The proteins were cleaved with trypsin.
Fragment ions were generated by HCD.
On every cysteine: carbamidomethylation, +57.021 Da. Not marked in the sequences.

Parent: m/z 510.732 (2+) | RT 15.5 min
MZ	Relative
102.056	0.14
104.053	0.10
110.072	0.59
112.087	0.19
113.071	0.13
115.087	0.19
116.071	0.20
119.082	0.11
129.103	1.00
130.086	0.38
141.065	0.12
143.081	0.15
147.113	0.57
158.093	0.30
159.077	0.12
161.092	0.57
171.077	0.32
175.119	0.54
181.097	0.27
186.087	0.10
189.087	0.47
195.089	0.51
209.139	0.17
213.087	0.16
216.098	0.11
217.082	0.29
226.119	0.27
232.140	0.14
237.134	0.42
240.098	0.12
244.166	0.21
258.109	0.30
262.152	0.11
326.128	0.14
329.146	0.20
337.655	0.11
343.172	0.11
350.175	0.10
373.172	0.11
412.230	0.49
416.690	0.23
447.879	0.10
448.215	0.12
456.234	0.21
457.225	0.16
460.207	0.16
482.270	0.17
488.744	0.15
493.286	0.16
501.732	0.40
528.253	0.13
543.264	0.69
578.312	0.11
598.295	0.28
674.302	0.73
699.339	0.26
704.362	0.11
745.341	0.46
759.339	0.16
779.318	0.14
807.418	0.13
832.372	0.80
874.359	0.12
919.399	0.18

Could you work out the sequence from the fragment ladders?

The precursor is at m/z 510.732, its charge is 2+, and its neutral mass is 1019.449 Da.

From a start of water plus a proton (19.018), the y ions read from the C-terminal end:
y1 175.119: +156.101 = R
y2 262.152: +87.033 = S
y4 456.234: +194.082 = a gap, perhaps G + H
y5 543.264: +87.030 = S
y6 674.302: +131.038 = M
y7 745.341: +71.039 = A
y8 832.372: +87.031 = S
y9 919.399: +87.027 = S
MH+ - last y ion: 101.06 = T

Together the steps give TSSAMS<gap 194.082>SR, with each open stretch written as its mass.

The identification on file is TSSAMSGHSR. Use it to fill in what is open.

194.082 Da is GH, whose residues add up to 194.080.
Calculated mass 1019.445 Da; observed 1019.449 Da.

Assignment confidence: confident
Explained peaks: 175.119: y1, 262.152: y2, 456.234: y4, 543.264: y5, 674.302: y6, 337.655: y6^2, 745.341: y7, 373.172: y7^2, 832.372: y8, 416.690: y8^2, 919.399: y9, 460.207: y9^2, 189.087: b2, 158.093: y1-NH3, 171.077: b2-H2O, 258.109: b3-H2O, 329.146: b4-H2O, 161.092: a2, 501.732: precursor-H2O^2, 141.065: internal SA-H2O, 159.077: internal SA, 195.089: internal GH, 104.053: M immonium, 110.072: H immonium, 112.087: R-NH3 immonium